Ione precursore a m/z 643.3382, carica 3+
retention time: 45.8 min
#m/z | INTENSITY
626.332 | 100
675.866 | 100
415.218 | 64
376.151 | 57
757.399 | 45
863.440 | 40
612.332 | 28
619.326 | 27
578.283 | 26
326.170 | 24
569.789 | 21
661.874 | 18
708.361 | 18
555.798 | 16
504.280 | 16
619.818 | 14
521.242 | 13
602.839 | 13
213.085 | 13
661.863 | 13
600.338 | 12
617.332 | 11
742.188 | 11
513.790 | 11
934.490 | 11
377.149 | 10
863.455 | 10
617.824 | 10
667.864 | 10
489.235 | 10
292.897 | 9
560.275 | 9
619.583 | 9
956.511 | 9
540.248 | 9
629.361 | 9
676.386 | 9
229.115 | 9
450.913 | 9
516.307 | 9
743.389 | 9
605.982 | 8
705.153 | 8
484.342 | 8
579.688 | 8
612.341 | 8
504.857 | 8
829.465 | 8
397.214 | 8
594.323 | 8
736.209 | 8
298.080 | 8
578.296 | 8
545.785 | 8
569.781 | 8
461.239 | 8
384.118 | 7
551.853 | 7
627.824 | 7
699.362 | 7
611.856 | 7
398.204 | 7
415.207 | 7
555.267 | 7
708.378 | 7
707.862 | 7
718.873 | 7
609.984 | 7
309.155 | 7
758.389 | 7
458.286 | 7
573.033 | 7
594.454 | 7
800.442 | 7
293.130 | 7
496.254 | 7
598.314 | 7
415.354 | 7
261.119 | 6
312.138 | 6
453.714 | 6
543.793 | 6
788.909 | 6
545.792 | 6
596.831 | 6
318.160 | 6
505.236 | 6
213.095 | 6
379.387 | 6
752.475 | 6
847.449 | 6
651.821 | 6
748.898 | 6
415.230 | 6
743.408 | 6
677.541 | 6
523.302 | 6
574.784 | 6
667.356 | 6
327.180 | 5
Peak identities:
326.170: internal PDL
376.151: internal YPD
397.214: y4-H2O
415.218: y4
489.235: internal YPDL
496.254: b9++
560.275: y5-H2O
569.789: b10++
578.283: y5
617.332: b11-H2O++
617.824: b11-NH3++
626.332: b11++
667.356: b12-NH3++
675.866: b12++
757.399: b13++
847.449: b7
863.440: b15++
934.490: b8
Sequence: HGKYITFSGFLVYPDLA (99%)
Explained intensity: 43%
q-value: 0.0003
Source protein: Complement C1q tumor necrosis factor-related protein 4 (C1qtnf4, Q8R066)
Location: 298-314
Precursor neutral mass: 1926.993 Da

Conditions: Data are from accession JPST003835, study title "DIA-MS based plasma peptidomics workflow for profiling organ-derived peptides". Material from Mus musculus was analysed. Endogenous peptide extraction from mouse plasma (6 µL equivalent) and organs (400 µg equivalent); timsTOF HT LC-MS with DDA and DIA acquisition; some liver DDA runs compare precursor charge ranges 1-5 and 2-5. Undigested sample; no protease applied. Instrument used: timsTOF HT.